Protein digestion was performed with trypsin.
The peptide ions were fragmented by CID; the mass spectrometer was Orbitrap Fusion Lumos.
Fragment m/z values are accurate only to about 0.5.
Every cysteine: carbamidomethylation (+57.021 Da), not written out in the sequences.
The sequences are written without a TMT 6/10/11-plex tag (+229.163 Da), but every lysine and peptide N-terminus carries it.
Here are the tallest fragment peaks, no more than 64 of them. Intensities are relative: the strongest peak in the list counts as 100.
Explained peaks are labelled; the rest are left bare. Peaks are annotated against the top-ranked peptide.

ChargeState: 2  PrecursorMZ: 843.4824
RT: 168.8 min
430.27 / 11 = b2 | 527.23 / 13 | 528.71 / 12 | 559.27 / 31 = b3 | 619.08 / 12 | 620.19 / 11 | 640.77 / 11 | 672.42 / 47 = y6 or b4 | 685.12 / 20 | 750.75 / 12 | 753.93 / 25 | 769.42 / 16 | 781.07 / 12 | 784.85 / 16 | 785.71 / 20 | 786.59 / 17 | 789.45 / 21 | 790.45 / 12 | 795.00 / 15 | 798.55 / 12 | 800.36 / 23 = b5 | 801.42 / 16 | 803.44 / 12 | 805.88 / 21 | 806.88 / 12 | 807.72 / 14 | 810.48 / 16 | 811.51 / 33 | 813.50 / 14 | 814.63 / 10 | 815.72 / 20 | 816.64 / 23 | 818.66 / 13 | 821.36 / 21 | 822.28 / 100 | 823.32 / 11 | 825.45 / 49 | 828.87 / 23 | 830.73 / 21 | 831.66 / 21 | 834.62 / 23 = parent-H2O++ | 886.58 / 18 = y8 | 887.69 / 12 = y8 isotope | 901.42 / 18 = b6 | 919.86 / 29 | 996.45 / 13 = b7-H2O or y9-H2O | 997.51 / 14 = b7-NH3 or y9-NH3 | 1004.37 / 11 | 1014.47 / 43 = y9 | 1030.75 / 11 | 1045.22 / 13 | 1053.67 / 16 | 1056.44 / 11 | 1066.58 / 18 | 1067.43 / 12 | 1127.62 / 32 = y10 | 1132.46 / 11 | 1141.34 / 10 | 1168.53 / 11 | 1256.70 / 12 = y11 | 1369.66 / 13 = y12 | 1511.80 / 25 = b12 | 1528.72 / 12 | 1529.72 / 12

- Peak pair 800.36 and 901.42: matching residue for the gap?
  The peaks are 101.06 apart, matching threonine (T) with residue mass 101.05.

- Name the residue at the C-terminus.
  Residue: arginine (R).

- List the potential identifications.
  SLEIQTLPTALDR [very high, 98%]

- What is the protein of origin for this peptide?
  Chromodomain-helicase-DNA-binding protein 5 (Chd5, A2A8L1), residues 1591 to 1603.

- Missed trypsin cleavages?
  No site was missed.

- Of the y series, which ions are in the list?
  y8, y9, y10, y11 and y12.

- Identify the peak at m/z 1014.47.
  m/z 1014.47 is y9: the last 9 residues (QTLPTALDR), charge 1+.